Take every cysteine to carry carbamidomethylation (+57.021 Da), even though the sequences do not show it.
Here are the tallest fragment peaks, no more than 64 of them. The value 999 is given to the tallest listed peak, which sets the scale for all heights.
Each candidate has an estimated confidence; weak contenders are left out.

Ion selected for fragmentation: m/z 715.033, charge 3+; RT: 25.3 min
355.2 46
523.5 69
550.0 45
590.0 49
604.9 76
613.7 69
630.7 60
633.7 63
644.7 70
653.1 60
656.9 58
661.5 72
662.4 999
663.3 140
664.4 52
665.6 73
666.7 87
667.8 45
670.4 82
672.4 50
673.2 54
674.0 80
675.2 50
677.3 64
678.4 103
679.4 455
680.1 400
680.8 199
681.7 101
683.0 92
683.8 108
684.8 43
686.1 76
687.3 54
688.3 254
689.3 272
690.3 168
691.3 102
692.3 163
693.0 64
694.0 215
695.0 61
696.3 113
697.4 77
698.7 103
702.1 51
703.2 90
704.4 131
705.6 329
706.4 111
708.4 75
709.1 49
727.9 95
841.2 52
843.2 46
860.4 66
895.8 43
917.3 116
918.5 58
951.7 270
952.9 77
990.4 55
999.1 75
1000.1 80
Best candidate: LQIGEKTTGGLGAGGNPEMGQK, probable, 90%
Explained intensity: 16%
Bonds covered: 8 of 21
Stretches of unproven order: L1-Q2, G4-T7, T8-L11, G12-A13, G15-N16, P17-Q21
Interpreted peaks:
b3	355.2
b11 2+	550.0
y15-H2O 2+	678.4
y15 2+	687.3
y6	689.3
b16 2+	727.9
y8	860.4
y9	917.3
y9 13C	918.5
y20 2+	951.7
b21 2+	999.1

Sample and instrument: The sample analysed here came from Eubacterium limosum. Cleavage enzyme: trypsin. Mass spectrometer used: Orbitrap Fusion. Low-resolution MS/MS; allow 0.5 m/z on fragment masses.